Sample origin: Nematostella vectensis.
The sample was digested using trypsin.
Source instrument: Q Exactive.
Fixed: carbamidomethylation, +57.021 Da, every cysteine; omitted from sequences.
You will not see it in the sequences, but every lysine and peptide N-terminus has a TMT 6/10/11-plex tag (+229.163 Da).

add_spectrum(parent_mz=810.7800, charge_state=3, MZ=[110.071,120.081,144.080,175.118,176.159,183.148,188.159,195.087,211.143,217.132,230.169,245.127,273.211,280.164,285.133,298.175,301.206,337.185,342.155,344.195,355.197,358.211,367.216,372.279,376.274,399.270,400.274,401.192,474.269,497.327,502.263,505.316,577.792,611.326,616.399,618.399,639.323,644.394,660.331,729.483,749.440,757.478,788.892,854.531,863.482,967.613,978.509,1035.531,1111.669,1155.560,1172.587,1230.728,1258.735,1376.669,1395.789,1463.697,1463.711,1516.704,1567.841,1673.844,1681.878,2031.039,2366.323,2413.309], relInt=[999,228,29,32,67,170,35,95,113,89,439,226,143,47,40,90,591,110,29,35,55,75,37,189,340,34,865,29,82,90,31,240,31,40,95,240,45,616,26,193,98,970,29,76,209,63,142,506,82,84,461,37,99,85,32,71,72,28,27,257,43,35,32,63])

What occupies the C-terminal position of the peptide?
Lysine (K).

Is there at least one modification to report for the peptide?
No, none.

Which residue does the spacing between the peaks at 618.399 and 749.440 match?
Between the peaks lies a gap of 131.041, matching methionine (M), for which the residue mass is 131.040.

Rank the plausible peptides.
AVPFIPISGFHGDNMLEK, 99%

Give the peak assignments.
110.071  imm H
120.081  imm F
183.148  internal IP-CO
195.087  internal HG
211.143  internal IP
217.132  internal PF-CO
230.169  tag ion
245.127  internal PF
273.211  a1
280.164  internal PIS-H2O
285.133  internal FH
298.175  internal PIS
301.206  b1
342.155  internal GFH
344.195  internal VPF
355.197  internal PISG
358.211  internal PFI
372.279  a2
376.274  y1
400.274  b2
497.327  b3
502.263  internal PISGF
505.316  y2
577.792  y8-H2O^2+
616.399  a4
618.399  y3
639.323  internal PISGFH
644.394  b4
660.331  y9^2+
729.483  a5
749.440  y4
757.478  b5
788.892  y12^2+
854.531  b6
863.482  y5
967.613  b7
978.509  y6
1035.531  y7
1111.669  b9
1155.560  y8-NH3
1172.587  y8
1258.735  b10
1376.669  y10
1395.789  b11
1463.711  y11
1567.841  b13
1673.844  y13
1681.878  b14
2031.039  y16

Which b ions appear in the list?
b1, b2, b3, b4, b5, b6, b7, b9, b10, b11, b13 and b14.

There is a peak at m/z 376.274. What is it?
You are looking at y1 at m/z 376.274, which corresponds to the last residue (K), charge 1+.

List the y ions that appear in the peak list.
y1, y2, y3, y4, y5, y6, y7, y8, y9, y10, y11, y12, y13 and y16.

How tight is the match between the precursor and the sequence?
Referenced to the computed m/z of 810.7800, the error is 0.0 ppm.